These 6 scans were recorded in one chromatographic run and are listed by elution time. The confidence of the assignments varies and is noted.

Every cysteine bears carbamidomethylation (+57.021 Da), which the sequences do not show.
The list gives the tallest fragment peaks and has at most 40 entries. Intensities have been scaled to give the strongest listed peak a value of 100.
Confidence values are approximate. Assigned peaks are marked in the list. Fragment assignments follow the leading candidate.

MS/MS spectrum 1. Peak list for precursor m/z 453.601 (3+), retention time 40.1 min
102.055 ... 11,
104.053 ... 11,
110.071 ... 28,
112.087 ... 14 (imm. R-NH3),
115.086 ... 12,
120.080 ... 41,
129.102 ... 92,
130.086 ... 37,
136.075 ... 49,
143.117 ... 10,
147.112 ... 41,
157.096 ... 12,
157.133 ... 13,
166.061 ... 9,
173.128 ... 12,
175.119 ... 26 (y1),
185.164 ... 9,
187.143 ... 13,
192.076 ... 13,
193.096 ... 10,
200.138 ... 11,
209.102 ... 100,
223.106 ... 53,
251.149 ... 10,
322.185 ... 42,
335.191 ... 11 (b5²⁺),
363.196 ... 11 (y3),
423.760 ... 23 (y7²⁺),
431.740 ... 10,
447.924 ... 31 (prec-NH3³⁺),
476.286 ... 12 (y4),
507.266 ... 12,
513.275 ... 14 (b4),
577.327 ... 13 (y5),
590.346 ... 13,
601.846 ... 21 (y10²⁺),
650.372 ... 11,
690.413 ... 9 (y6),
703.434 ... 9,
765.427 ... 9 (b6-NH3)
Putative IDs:
  RQLDRLTLTSR | high

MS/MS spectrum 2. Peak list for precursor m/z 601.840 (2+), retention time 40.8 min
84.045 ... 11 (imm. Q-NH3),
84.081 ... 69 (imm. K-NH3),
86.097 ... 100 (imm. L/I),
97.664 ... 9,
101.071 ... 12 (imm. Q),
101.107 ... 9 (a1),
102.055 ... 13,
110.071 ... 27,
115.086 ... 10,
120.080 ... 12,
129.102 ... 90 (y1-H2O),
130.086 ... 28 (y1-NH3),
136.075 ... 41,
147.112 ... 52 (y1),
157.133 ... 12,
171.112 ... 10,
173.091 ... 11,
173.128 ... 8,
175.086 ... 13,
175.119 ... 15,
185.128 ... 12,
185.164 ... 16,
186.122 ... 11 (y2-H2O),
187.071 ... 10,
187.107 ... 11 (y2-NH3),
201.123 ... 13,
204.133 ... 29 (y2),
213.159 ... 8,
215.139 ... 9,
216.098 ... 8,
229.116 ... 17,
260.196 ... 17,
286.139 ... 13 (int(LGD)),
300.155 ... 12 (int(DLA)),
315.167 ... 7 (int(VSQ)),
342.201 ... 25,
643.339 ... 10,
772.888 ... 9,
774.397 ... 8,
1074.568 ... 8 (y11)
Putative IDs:
  KSVSQLGDLAGK | medium

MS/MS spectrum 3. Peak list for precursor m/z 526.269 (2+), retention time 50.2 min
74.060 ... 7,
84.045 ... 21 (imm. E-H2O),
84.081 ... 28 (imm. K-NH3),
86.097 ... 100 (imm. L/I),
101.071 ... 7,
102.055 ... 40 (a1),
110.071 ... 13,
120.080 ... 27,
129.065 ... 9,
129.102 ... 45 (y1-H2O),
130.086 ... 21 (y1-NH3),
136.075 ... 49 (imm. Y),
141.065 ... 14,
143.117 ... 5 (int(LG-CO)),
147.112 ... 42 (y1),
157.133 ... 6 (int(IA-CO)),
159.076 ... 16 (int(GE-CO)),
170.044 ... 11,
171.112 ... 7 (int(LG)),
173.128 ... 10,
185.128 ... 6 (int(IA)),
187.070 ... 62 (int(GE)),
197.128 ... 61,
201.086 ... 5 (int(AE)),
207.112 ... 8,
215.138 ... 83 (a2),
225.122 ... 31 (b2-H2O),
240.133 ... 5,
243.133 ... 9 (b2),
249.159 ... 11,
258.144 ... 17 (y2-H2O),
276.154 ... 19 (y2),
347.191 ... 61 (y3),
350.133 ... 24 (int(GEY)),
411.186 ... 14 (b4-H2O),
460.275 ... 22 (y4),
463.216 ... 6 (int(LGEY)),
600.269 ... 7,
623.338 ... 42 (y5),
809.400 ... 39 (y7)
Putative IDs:
  ELGEYIAEK | high

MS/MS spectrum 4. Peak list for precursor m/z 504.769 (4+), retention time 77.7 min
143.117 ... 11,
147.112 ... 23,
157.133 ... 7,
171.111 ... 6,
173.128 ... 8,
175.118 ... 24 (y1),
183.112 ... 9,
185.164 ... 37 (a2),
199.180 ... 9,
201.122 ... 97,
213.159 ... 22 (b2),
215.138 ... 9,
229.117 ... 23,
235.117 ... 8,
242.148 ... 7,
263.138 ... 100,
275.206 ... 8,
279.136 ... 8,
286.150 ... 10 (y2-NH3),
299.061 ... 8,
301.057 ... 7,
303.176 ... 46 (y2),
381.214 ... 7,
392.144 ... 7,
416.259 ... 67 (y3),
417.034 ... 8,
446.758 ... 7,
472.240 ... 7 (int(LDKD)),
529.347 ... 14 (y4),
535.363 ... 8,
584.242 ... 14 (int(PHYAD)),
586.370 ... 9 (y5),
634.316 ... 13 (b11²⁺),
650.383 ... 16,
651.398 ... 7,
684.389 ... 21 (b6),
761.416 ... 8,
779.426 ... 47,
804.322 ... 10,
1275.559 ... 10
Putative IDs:
  IVLDKDPHYADYGLIQR | high

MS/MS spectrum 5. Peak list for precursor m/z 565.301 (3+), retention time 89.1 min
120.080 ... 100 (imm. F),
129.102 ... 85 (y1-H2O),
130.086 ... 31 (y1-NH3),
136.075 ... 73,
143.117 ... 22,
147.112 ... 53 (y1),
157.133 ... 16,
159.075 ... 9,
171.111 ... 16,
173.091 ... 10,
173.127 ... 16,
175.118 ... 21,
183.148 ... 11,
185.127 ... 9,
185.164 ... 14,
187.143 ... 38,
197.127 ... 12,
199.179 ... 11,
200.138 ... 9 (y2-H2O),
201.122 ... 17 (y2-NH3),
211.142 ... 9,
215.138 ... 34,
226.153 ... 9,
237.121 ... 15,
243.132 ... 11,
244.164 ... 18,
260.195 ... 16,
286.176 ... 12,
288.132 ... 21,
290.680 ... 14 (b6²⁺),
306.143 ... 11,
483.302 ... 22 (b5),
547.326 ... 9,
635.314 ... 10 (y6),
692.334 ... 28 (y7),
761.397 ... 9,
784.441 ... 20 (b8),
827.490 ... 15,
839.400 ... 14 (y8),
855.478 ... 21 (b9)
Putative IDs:
  GRVAVPFGAFGSCVAAK | fairly high

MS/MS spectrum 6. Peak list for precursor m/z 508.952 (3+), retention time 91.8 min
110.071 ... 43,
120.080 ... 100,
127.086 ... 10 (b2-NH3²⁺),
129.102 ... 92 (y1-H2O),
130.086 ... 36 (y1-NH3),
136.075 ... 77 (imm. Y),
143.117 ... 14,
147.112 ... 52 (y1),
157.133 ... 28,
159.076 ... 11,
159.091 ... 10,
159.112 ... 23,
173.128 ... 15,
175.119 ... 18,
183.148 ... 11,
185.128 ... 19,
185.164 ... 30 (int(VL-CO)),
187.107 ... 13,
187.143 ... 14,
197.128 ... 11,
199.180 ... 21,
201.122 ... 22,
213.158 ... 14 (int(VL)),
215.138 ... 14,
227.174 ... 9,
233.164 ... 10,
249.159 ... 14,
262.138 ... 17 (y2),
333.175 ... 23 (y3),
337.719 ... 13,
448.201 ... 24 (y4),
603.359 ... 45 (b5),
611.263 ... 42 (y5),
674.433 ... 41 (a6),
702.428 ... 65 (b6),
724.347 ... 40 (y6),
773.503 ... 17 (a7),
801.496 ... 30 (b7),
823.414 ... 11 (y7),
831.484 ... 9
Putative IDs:
  LRYLGVVLYDADK | high

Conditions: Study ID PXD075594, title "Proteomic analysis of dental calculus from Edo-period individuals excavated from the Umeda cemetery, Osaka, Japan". Calculus (<10 mg) decalcified with EDTA (Tryps-IN protocol); EDTA supernatant and washed pellet fractions digested with trypsin and Lys-C, C18 StageTip cleanup; LC-MS/MS on Orbitrap Q Exactive Plus. Peptides were produced with trypsin as the protease. The mass spectrometer used was Q Exactive Plus, with HCD as the fragmentation method.